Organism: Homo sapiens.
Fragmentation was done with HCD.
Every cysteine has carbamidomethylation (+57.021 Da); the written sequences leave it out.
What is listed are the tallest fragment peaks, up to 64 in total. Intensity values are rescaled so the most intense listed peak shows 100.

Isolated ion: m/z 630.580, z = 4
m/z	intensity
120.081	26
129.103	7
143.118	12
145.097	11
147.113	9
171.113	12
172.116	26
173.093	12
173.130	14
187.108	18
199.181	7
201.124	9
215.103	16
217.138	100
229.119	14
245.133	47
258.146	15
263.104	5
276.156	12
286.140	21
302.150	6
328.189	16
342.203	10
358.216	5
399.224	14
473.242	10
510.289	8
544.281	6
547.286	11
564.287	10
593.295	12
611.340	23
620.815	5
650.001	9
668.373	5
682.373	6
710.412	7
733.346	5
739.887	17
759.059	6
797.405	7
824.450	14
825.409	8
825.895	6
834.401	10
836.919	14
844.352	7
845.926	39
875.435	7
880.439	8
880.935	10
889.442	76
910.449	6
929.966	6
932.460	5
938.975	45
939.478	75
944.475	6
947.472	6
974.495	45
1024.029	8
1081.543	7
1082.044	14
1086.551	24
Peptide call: MLLDVAVSPDDRFILTADRDEK (0.99)
Elemental formula: C109H179N29O37S; Explained intensity: 81%; Organism: Homo sapiens; Precursor neutral mass: 2518.291 Da; Order taken from the database: M1-L2, R12-I14, A17-D18, R19-D20
Fragment annotation: y1 +K 147.113, y2 +E 276.156, y4 +RD 547.286, y6 +AD 733.346, y7 +T 834.401, y8 +L 947.472, y11^2 +RFI 682.373, y12^2 +D 739.887, y13^2 +D 797.405, y14^2 +P 845.926, y14^3 564.287, y15^2 +S 889.442, y15^3 593.295, y16^2 +V 938.975, y17^2 +A 974.495, y17^3 650.001, y18^2 +V 1024.029, y19^2 +D 1081.543, y20^3 +L 759.059, b2 +ML 245.133, b3 +L 358.216, b4 +D 473.242, y1-18 129.103, y2-18 258.146, y14-18^2 836.919, y15-18^2 880.439, y15-17^2 880.935, y16-18^2 929.966, a2 217.138, internal VA-28 143.118, internal TA-28 145.097, internal VA 171.113, internal TA 173.093, internal VS 187.108, internal LD-28 201.124, internal DV 215.103, internal LD 229.119, internal DVA 286.140, internal LDV 328.189, internal LLD 342.203, internal LDVA 399.224, imm F 120.081, y16^2 iso1 939.478, y19^2 iso1 1082.044